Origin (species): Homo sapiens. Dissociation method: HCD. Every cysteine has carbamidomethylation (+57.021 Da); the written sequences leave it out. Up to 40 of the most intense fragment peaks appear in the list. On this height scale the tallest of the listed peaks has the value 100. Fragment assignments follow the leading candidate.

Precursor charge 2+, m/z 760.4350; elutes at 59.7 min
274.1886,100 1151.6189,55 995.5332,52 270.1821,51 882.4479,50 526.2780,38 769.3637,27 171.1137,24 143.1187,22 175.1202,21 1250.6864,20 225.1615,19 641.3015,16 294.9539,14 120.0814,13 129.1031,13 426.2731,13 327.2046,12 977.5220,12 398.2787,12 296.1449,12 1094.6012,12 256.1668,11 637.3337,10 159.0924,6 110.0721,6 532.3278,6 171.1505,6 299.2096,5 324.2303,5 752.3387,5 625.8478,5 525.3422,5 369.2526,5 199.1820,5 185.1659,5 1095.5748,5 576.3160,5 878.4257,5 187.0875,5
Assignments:
- y1+, 175.1202
- y2+, 274.1886
- y4+, 526.2780
- y5+, 641.3015
- y6+, 769.3637
- y7+, 882.4479
- y8+, 995.5332
- y9+, 1094.6012
- y10+, 1151.6189
- y10++, 576.3160
- y11+, 1250.6864
- y11++, 625.8478
- b2+, 171.1137
- b3+, 270.1821
- b4+, 369.2526
- b5+, 426.2731
- b6+, 525.3422
- y6-NH3+, 752.3387
- y8-H2O+, 977.5220
- a2+, 143.1187
- a5+, 398.2787
- internal VVG, 256.1668
- immonium H, 110.0721
Candidate sequences:
  GIVVGVLLQDHDVR (confidence 99%)
Mods: none | Formula: C67H114N20O20 | Calculated mass: 1518.8518 Da | Mass error: +2.4 ppm | Bonds covered: 11 of 13 | Order not fixed by the main ion series: G1-I2, H11-D12